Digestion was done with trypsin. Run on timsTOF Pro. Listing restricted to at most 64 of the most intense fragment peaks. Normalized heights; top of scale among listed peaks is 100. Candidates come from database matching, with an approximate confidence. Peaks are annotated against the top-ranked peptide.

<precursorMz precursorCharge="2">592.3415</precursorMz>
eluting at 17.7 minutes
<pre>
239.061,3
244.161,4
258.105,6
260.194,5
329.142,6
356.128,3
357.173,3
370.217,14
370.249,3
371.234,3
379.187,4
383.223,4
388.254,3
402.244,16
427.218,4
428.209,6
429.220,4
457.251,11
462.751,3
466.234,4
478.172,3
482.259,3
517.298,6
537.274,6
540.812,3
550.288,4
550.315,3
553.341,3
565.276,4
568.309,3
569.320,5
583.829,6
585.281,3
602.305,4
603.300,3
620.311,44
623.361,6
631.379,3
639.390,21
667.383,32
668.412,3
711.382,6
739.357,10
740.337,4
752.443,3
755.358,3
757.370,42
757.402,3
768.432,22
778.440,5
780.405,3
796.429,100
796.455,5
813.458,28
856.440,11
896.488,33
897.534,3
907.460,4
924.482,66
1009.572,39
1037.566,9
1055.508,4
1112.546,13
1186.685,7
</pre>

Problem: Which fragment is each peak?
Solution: 260.194 = y2 +LK | 388.254 = y3 +Q | 517.298 = y4 +E | 370.217 = b3 +NVR | 568.309 = b5 +PT | 667.383 = b6 +V | 796.429 = b7 +E | 924.482 = b8 +Q | 462.751 = b8 2+ | 1037.566 = b9 +L | 371.234 = y3-NH3 | 796.455 = y7-H2O | 550.315 = b5-H2O | 907.460 = b8-NH3 | 639.390 = a6 | 768.432 = a7 | 896.488 = a8 | 1009.572 = a9 | 583.829 = precursor-NH3 2+ | 357.173 = int(VEQ) | 427.218 = int(PTVE)

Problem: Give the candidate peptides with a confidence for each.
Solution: NVRPTVEQLK
Assignment confidence: very strong